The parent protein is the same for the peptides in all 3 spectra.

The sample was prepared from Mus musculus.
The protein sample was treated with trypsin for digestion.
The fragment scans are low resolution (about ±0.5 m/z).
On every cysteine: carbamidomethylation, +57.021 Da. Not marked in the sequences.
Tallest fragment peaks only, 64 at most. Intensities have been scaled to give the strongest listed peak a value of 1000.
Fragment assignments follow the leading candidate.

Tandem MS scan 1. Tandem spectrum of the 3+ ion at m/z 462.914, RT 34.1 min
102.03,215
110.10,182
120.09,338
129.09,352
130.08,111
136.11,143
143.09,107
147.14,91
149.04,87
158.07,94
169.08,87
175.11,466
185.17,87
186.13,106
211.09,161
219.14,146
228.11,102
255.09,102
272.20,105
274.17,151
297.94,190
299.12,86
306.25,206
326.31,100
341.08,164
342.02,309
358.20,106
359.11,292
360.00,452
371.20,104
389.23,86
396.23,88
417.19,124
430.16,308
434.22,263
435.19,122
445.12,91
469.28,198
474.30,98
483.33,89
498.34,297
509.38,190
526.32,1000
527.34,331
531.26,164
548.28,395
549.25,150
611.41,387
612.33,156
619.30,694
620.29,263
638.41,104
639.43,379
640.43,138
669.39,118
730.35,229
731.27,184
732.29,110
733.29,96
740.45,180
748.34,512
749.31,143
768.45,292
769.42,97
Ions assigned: 175.11 -> y1, 274.17 -> y2, 434.22 -> y3, 548.28 -> y4, 619.30 -> y5, 748.34 -> y6, 228.11 -> b2, 469.28 -> b4, 526.32 -> b5, 639.43 -> b6, 768.45 -> b7, 158.07 -> y1-NH3, 417.19 -> y3-NH3, 531.26 -> y4-NH3, 211.09 -> b2-NH3, 498.34 -> a5, 527.34 -> b5 M+1, 549.25 -> y4 M+1, 620.29 -> y5 M+1, 640.43 -> b6 M+1, 749.31 -> y6 M+1, 769.42 -> b7 M+1
Hits:
- ARLQGLEANCVR (prob. 99%)

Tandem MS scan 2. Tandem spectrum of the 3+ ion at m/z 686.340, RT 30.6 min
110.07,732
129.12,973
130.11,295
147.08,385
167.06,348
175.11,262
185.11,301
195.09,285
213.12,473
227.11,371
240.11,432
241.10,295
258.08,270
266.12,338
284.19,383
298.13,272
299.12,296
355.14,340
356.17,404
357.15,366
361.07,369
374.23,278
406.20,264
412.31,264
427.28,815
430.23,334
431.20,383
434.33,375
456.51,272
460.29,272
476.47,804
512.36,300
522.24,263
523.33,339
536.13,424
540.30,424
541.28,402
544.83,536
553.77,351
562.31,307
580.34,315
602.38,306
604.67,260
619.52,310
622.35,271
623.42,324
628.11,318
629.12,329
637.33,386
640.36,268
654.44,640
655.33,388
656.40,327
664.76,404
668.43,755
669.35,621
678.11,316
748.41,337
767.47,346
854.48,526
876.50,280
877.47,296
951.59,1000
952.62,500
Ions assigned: 147.08 -> y1, 284.19 -> y2, 412.31 -> y3, 541.28 -> y4, 654.44 -> y5, 767.47 -> y6, 854.48 -> y7, 951.59 -> y8, 258.08 -> b2, 580.34 -> b5, 637.33 -> b6, 553.77 -> b10(2+), 602.38 -> b11(2+), 129.12 -> y1-H2O, 298.13 -> b3-NH3, 562.31 -> b5-H2O, 876.50 -> b8-H2O, 877.47 -> b8-NH3, 110.07 -> imm(H), 952.62 -> y8 M+1
Hits:
- EQGHKGQEPDPSLLEQHK (prob. 99%)

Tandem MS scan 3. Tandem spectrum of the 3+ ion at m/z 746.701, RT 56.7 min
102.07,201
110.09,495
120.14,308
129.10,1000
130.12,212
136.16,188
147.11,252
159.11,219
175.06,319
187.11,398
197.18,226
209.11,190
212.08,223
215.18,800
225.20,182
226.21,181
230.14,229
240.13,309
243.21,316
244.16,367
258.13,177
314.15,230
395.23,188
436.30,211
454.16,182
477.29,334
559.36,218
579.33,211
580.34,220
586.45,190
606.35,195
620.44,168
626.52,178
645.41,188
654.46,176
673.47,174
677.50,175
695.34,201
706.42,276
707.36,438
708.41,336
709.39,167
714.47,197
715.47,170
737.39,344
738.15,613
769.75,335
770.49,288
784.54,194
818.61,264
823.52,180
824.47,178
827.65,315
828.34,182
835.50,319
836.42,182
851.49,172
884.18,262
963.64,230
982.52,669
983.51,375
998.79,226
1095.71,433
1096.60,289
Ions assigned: 175.06 -> y1, 477.29 -> y4, 606.35 -> y5, 707.36 -> y6, 835.50 -> y7, 982.52 -> y8, 1095.71 -> y9, 769.75 -> y13(2+), 827.65 -> y14(2+), 884.18 -> y15(2+), 998.79 -> y18(2+), 243.21 -> b2, 314.15 -> b3, 225.20 -> b2-H2O, 102.07 -> a1, 215.18 -> a2, 120.14 -> imm(F), 836.42 -> y7 M+1, 983.51 -> y8 M+1, 1096.60 -> y9 M+1
Hits:
- ELAGTLDGEEKLFQTESSQR (prob. 99%)

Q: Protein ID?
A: Pre-B-cell leukemia transcription factor-interacting protein 1 (Pbxip1, Q3TVI8).

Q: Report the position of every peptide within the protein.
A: ELAGTLDGEEKLFQTESSQR (51-70), ARLQGLEANCVR (336-347), EQGHKGQEPDPSLLEQHK (368-385).

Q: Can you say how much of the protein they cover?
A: Coverage: 50 of 727 residues, 7%.